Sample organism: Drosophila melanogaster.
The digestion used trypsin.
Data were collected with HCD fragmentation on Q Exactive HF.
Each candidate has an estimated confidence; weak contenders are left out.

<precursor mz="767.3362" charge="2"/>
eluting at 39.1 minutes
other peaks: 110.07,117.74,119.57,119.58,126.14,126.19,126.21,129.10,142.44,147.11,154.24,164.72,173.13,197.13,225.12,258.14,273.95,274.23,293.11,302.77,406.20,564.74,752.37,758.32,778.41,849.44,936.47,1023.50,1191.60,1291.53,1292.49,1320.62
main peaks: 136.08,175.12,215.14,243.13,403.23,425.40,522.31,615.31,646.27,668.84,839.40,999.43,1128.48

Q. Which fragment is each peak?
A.
175.12 → y1
403.23 → y3
615.31 → y5
752.37 → y6
839.40 → y7
999.43 → y8
1128.48 → y9
564.74 → y9++
1291.53 → y10
646.27 → y10++
243.13 → b2
406.20 → b3
225.12 → b2-H2O
215.14 → a2
758.32 → precursor-H2O++
293.11 → int(YE)
110.07 → immonium H
136.08 → immonium Y

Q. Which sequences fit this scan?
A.
* ELYEC[+57.0215]SHPDVER (confidence 0.99)

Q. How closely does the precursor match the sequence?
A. Calculation gives m/z 767.3356, hence an error of +0.8 ppm.

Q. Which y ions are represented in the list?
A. y1, y3, y5, y6, y7, y8, y9 and y10.

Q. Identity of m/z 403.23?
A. m/z: 403.23 | Ion: y3 | Description: the last 3 residues (VER), charge 1+